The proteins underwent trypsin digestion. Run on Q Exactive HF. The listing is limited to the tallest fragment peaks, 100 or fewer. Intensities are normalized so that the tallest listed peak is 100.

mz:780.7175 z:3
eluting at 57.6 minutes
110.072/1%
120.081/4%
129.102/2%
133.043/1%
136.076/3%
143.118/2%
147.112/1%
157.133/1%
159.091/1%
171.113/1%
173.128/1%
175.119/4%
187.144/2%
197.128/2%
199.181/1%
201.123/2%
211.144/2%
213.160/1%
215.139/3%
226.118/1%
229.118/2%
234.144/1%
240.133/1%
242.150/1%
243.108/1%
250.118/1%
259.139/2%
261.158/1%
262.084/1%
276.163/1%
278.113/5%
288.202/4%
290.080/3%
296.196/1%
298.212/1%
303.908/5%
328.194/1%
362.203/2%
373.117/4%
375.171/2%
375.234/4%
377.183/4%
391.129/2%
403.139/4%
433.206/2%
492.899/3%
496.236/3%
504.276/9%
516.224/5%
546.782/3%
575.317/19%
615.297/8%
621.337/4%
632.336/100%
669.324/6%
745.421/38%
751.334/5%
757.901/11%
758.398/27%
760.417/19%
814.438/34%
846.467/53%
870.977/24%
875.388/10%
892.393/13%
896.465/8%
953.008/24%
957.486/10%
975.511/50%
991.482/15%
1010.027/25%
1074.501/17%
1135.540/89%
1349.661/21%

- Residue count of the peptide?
  It has 20 residues.

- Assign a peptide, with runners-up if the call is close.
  {"YNVC(cam)NQLVTLC(cam)ETLGAEVTR": 0.99}

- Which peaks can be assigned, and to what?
  632.336 is y6+ | 1135.540 is y10+ | 846.467 is y8+ | 975.511 is y9+ | 745.421 is y7+ | 1349.661 is y12+ | 575.317 is y5+ | 1074.501 is b9-H2O+ | 892.393 is b7+ | 957.486 is y9-H2O+ | 504.276 is y4+ | 278.113 is b2+ | 516.224 is int(C(cam)NQL) | 377.183 is b3+ | 375.234 is y3+ | 403.139 is int(C(cam)NQ) | 175.119 is y1+ | 373.117 is int(C(cam)ET-H2O) | 136.076 is imm Y | 215.139 is int(TL) | 290.080 is int(C(cam)E) | 187.144 is int(TL-CO) | 375.171 is int(TLC(cam)) | 201.123 is int(VT) | 391.129 is int(C(cam)ET) | 229.118 is int(EV) | 143.118 is int(LG-CO) | 197.128 is int(TL-H2O) | 259.139 is y2-NH3+ | 262.084 is int(C(cam)E-CO) | 171.113 is int(LG) | 173.128 is int(VT-CO) | 133.043 is imm C(cam) | 213.160 is int(LV) | 276.163 is y2+ | 250.118 is a2+ | 243.108 is int(NQ) | 242.150 is int(QL)

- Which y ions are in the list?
  y1, y2, y3, y4, y5, y6, y7, y8, y9, y10 and y12.

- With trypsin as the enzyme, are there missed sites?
  No missed cleavages.

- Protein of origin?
  TOG domain-containing protein (PPAR00522_LOCUS3830, A0A7S0Y9B7, Polytomella parva), residues 262 to 281.

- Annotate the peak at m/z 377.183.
  The m/z 377.183 peak is b3+, meaning the first 3 residues (YNV), charge 1+.